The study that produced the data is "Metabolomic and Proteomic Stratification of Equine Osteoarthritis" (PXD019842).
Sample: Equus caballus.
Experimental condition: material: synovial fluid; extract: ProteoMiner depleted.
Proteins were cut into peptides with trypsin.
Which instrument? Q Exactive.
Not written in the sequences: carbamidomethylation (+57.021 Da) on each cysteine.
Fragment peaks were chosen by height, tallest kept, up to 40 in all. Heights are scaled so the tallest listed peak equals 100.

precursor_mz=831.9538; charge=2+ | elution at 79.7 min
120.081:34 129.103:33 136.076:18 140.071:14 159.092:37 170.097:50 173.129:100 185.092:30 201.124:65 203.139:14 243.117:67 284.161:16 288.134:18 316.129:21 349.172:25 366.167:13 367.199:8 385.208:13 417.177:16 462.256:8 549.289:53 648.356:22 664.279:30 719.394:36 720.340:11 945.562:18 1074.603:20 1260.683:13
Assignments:
y3 +SDK	349.17
y4 +L	462.26
y5 +S	549.29
y6 +V	648.36
y7 +A	719.39
y9 +IL	945.56
y10 +E	1074.60
y11 +W	1260.68
b2 +SI	201.12
y1-H2O	129.10
b3-H2O	284.16
b4-H2O	385.21
a2	173.13
internal TW	288.13
internal WE	316.13
internal TWE	417.18
imm W	159.09
First choice: SITTWEILAVSLSDK
Conf.: 99%
Modified residues: none
Formula: C75H123N17O25
Mass error: +3.3 ppm
Explained intensity: 64%
Bonds covered: 9 of 14
Measured neutral mass: 1661.893 Da
Cleavage: one end was not made by the enzyme